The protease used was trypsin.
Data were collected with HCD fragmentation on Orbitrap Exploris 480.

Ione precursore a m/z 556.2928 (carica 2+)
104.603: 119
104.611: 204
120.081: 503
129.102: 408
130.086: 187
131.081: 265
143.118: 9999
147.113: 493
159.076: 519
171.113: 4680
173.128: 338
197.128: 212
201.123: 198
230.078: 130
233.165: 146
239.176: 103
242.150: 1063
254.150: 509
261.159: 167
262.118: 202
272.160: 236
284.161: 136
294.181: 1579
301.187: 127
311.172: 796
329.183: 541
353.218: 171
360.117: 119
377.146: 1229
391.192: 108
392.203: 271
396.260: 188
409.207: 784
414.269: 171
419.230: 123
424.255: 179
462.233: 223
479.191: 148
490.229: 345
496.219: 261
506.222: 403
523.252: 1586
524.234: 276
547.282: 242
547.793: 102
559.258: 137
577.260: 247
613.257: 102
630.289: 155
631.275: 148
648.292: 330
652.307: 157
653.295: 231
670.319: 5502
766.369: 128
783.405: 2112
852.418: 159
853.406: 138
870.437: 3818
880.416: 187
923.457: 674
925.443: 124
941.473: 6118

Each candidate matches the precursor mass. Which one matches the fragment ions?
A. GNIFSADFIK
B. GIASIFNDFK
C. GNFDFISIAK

GIASIFNDFK, labeled B.

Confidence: 99%
Interpreted peaks:
| m/z | ion |
|---|---|
| 147.113 | y1 |
| 294.181 | y2 |
| 409.207 | y3 |
| 523.252 | y4 |
| 670.319 | y5 |
| 783.405 | y6 |
| 392.203 | y6 2+ |
| 870.437 | y7 |
| 941.473 | y8 |
| 171.113 | b2 |
| 242.150 | b3 |
| 329.183 | b4 |
| 129.102 | y1-H2O |
| 130.086 | y1-NH3 |
| 506.222 | y4-NH3 |
| 652.307 | y5-H2O |
| 653.295 | y5-NH3 |
| 852.418 | y7-H2O |
| 853.406 | y7-NH3 |
| 923.457 | y8-H2O |
| 462.233 | y8-H2O 2+ |
| 311.172 | b4-H2O |
| 424.255 | b5-H2O |
| 143.118 | a2 |
| 301.187 | a4 |
| 547.282 | precursor-H2O 2+ |
| 131.081 | int AS-CO |
| 159.076 | int AS |
| 173.128 | int SI-CO |
| 201.123 | int SI |
| 230.078 | int ND |
| 233.165 | int IF-CO |
| 254.150 | int IAS-H2O |
| 261.159 | int IF |
| 262.118 | int FN |
| 272.160 | int IAS |
| 377.146 | int FND |
| 419.230 | int ASIF |
| 490.229 | int IFND |
| 120.081 | imm. F |